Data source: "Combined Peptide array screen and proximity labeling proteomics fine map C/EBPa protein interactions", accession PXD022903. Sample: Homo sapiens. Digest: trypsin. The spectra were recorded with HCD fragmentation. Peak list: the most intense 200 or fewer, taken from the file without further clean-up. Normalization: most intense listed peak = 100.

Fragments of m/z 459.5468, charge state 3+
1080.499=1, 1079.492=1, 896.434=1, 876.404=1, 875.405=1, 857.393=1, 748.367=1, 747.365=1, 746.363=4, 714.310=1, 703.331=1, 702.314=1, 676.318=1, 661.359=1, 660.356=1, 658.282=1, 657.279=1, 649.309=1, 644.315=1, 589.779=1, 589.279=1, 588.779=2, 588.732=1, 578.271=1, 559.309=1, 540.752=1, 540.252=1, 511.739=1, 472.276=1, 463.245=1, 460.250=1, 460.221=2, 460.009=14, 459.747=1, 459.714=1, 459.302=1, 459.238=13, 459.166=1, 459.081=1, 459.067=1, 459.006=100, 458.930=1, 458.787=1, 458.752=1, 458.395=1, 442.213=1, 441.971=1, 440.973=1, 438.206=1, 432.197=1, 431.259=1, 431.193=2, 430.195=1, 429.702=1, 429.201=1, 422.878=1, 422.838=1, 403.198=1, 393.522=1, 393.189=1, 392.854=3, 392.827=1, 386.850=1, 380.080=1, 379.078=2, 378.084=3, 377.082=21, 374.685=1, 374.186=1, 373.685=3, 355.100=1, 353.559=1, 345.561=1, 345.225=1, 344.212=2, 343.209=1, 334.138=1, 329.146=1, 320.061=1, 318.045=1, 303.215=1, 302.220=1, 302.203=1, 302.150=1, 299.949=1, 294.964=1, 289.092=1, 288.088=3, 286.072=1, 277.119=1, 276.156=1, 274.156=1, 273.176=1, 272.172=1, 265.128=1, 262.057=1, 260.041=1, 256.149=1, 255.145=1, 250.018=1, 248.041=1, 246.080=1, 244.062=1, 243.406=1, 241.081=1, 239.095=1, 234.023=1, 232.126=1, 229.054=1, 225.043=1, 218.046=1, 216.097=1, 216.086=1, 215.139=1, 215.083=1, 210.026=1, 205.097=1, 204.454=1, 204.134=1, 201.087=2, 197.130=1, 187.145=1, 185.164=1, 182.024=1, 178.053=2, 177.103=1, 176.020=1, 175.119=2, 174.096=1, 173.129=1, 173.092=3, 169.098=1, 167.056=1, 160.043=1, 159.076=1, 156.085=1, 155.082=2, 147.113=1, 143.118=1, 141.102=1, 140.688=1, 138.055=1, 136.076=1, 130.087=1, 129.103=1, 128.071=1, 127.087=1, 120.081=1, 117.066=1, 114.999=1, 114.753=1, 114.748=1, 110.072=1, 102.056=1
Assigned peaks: 175.12 (y1), 303.22 (y2), 463.25 (y3), 232.13 (y3++), 578.27 (y4), 649.31 (y5), 746.36 (y6), 373.69 (y6++), 875.41 (y7), 438.21 (y7++), 511.74 (y8++), 1079.49 (y9), 540.25 (y9++), 588.78 (y10++), 392.85 (y10+++), 201.09 (b2), 857.39 (y7-H2O), 429.20 (y7-H2O++), 173.09 (a2), 302.15 (internal-PGF), 334.14 (internal-GFE), 431.19 (internal-EPGF), 102.06 (immonium E), 120.08 (immonium F), 174.10 (a2 isotope), 374.19 (y6++ isotope), 374.69 (y6++ 2nd isotope), 393.19 (y10+++ isotope), 393.52 (y10+++ 2nd isotope), 429.70 (y7-H2O++ isotope), 432.20 (internal-EPGF isotope), 540.75 (y9++ isotope), 589.28 (y10++ isotope), 589.78 (y10++ 2nd isotope), 747.37 (y6 isotope), 748.37 (y6 2nd isotope), 876.40 (y7 isotope), 1080.50 (y9 isotope)
Proposed peptide: AEPGFEPADC(+57.02)KR (0.99)
Mods: carbamidomethylation on C10
Formula: C58H89N17O20S
Theoretical neutral mass: 1375.6190 Da
Mass error: -0.3 ppm
Intensity explained: 16%
Cleavages seen: 10 of 11
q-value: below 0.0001
Protein: CCAAT/enhancer-binding protein beta (CEBPB, P17676)
Position in protein: 175-186
Order not shown by the fragments: A1-E2